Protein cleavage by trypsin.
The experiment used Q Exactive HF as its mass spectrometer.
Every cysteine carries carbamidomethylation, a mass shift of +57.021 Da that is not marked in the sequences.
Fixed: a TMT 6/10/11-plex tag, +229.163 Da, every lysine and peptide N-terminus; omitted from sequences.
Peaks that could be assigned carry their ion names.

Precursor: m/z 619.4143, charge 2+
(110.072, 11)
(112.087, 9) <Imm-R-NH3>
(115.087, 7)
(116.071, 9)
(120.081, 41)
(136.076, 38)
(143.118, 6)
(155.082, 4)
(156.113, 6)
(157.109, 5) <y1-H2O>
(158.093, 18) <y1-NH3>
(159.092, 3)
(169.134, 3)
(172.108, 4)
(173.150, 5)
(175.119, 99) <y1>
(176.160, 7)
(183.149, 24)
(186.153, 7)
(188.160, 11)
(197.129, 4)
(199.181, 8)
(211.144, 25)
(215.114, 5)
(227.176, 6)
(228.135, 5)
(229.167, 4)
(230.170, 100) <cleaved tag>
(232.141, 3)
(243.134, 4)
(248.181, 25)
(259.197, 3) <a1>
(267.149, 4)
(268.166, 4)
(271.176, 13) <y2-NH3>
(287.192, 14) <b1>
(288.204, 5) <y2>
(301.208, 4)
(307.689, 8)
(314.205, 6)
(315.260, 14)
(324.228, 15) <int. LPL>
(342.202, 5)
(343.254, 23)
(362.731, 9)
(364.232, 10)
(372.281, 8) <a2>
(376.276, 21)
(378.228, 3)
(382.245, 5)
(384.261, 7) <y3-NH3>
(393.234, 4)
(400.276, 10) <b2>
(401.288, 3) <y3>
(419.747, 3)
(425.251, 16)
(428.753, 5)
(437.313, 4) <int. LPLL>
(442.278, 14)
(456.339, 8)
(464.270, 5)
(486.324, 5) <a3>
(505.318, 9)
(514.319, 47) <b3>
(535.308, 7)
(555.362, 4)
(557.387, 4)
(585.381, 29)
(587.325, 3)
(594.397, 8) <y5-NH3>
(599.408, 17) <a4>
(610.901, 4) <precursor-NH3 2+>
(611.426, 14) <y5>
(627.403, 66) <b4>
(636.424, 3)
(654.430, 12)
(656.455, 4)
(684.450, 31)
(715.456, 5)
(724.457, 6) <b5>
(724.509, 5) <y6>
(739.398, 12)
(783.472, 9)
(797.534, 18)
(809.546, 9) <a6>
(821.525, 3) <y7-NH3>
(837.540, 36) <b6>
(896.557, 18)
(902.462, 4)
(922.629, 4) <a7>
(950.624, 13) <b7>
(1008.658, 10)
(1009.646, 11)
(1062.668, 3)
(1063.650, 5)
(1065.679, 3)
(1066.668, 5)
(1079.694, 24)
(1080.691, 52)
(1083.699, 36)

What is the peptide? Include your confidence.
GLNLPLLIR
Confidence: high
Likely also present: LLEVIPLGR (2+, m/z 619.91): y2 232.141, y4 442.278, b2 456.339, y5 555.362, b3 585.381, y6 654.430, b4 684.450, y7 783.472, b5 797.534, y8 896.557